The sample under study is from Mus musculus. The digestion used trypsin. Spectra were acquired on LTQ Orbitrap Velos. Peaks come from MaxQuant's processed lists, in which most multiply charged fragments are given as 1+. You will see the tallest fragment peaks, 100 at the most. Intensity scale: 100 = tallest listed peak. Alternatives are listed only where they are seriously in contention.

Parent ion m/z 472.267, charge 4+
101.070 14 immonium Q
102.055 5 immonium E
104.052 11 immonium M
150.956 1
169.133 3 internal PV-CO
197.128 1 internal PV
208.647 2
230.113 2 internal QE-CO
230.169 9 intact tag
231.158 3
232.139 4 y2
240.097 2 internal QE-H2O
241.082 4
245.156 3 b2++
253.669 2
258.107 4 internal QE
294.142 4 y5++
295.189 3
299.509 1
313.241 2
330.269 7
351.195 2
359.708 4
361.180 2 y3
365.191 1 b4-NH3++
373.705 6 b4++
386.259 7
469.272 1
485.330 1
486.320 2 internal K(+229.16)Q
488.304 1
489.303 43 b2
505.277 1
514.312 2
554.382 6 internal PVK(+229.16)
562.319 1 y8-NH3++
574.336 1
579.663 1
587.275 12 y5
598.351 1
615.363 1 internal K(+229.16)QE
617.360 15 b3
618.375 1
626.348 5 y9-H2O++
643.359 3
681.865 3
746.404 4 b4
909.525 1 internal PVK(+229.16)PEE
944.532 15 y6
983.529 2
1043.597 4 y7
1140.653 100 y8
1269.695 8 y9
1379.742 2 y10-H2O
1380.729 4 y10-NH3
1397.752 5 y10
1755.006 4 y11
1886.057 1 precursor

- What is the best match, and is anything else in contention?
  MK(+229.16)QEPVK(+229.16)PEEGR
Conf.: almost certain, 99%

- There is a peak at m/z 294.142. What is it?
  The peak at m/z 294.142 is the ion y5++, which here means the last 5 residues (PEEGR), charge 2+.

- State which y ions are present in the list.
  y2, y3, y5, y6, y7, y8, y9, y10 and y11.

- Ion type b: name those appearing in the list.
  b2, b3 and b4.